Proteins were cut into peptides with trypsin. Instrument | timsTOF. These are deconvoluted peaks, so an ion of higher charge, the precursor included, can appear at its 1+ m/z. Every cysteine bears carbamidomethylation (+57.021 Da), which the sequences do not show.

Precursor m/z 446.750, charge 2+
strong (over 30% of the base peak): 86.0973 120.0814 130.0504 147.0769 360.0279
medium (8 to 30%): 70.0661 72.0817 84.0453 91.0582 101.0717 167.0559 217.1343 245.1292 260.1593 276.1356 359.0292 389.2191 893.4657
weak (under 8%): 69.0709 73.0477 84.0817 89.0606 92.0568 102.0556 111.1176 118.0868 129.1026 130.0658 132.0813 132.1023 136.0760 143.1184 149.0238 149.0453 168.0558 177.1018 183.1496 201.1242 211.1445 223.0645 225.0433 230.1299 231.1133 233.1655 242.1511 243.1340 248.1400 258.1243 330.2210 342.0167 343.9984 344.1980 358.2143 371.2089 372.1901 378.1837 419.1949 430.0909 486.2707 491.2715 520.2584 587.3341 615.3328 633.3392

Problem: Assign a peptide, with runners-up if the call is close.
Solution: QFLPFLQ (probable)

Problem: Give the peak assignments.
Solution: 147.0769 (y1 +Q), 260.1593 (y2 +L), 276.1356 (b2 +QF), 389.2191 (b3 +L), 486.2707 (b4 +P), 633.3392 (b5 +F), 130.0504 (y1-NH3), 242.1511 (y2-H2O), 243.1340 (y2-NH3), 258.1243 (b2-H2O), 371.2089 (b3-H2O), 372.1901 (b3-NH3), 615.3328 (b5-H2O), 101.0717 (a1), 248.1400 (a2), 183.1496 (internal-LP-CO), 211.1445 (internal-LP), 217.1343 (internal-PF-CO), 245.1292 (internal-PF), 358.2143 (internal-FLP), 70.0661 (immonium P), 84.0453 (immonium Q-NH3), 86.0973 (immonium L/I), 120.0814 (immonium F)

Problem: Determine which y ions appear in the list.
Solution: y1 and y2.

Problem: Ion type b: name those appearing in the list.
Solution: b2, b3, b4 and b5.